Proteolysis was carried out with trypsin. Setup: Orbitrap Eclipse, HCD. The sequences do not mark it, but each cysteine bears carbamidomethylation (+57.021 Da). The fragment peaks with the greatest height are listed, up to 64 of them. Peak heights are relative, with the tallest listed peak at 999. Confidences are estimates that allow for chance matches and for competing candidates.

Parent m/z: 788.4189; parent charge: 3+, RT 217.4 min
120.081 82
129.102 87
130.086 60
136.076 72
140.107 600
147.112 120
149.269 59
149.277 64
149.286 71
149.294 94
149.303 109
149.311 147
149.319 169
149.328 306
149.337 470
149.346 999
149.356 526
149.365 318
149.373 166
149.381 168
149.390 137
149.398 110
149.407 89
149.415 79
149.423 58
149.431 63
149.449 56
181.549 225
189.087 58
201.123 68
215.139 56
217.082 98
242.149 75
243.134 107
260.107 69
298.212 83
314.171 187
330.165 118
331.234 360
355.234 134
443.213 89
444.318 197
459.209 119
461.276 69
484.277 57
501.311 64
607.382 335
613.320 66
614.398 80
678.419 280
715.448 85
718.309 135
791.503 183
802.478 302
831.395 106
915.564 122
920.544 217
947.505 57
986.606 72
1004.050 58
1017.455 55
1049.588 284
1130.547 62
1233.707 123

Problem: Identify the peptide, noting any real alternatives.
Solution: TDLEMQIEGLK(prop)EELAYLK(prop)K - strong, 90%

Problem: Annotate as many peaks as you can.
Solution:
129.102 → y1-H2O
130.086 → y1-NH3
136.076 → immonium Y
147.112 → y1
189.087 → a2
217.082 → b2
314.171 → ELA internal
330.165 → b3
331.234 → y2
355.234 → GLK(prop) internal
443.213 → K(prop)EE internal
444.318 → y3
459.209 → b4
461.276 → YLK(prop) internal
484.277 → EGLK(prop) internal
607.382 → y4
678.419 → y5
718.309 → b6
791.503 → y6
831.395 → b7
920.544 → y7
1017.455 → b9
1049.588 → y8
1130.547 → b10
1233.707 → y9

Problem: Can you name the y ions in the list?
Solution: y1, y2, y3, y4, y5, y6, y7, y8 and y9.

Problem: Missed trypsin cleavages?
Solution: Count: 0.

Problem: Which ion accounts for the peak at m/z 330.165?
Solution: The signal at m/z 330.165 corresponds to b3, namely the first 3 residues (TDL), charge 1+.

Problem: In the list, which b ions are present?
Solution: b2, b3, b4, b6, b7, b9 and b10.